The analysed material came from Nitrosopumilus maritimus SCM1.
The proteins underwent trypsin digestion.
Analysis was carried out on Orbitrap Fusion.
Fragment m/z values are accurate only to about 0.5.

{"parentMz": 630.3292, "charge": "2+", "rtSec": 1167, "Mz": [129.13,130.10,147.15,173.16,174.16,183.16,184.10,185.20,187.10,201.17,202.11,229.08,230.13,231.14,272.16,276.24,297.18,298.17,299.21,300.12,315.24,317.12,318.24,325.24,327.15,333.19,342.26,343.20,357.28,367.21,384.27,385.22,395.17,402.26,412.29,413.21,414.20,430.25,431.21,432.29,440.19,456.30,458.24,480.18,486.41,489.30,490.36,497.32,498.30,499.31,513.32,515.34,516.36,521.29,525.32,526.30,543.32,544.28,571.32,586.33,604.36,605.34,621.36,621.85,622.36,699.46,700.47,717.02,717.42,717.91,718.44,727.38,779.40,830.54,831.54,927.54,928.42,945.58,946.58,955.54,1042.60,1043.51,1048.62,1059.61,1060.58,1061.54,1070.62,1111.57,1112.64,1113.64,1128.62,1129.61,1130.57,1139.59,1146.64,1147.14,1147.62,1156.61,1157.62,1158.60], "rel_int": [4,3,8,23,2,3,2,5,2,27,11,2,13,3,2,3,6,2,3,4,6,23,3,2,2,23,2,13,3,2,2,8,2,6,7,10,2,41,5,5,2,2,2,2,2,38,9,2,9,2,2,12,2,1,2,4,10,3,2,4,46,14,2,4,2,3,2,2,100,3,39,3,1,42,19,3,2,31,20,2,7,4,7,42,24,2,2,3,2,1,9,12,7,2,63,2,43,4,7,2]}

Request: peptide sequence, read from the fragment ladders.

The neutral mass of the precursor (m/z 630.3292, 2+) is 1258.644 Da.

y ladder (C-terminus first), start = water + proton (19.018):
y1 147.15: +128.13 = K/Q
y2 276.24: +129.09 = E
y3 333.19: +56.95 = G
y4 432.29: +99.10 = V
y5 489.30: +57.01 = G
y6 604.36: +115.06 = D
y7 717.42: +113.06 = L/I
y8 830.54: +113.12 = L/I
y9 945.58: +115.04 = D
y10 1059.61: +114.03 = N
y11 1146.64: +87.03 = S
Last y ion to whole peptide (MH+): 113.01 = L/I

In the b series, reading runs from the N-terminus and begins at a proton (1.007):
b2 201.17: +200.16 = perhaps A + E, or L/I + S, or T + V (order unknown)
b4 430.25: +229.08 = perhaps D + N, or K/Q + T (order unknown)
b5 543.32: +113.07 = L/I

Assigned peptide ISNDIIDGVGEK, theoretical mass 1258.640 Da. The masses do not tell L from I or K from Q, so that choice is not read from the ladders.

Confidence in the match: 0.99
Identified fragments: 129.13 y1-H2O; 147.15 y1; 173.16 a2; 183.16 b2-H2O; 201.17 b2; 276.24 y2; 297.18 b3-H2O; 333.19 y3; 402.26 a4; 412.29 b4-H2O; 413.21 b4-NH3; 430.25 b4; 431.21 b4 M+1; 432.29 y4; 489.30 y5; 490.36 y5 M+1; 515.34 a5; 525.32 b5-H2O; 526.30 b5-NH3; 543.32 b5; 544.28 b5 M+1; 586.33 y6-H2O; 604.36 y6; 605.34 y6 M+1; 621.36 precursor-H2O++; 699.46 y7-H2O; 717.42 y7; 830.54 y8; 831.54 y8 M+1; 945.58 y9; 946.58 y9 M+1; 1042.60 y10-NH3; 1043.51 y10-NH3 M+1; 1059.61 y10; 1060.58 y10 M+1; 1128.62 y11-H2O; 1129.61 y11-NH3; 1130.57 y11-NH3 M+1; 1146.64 y11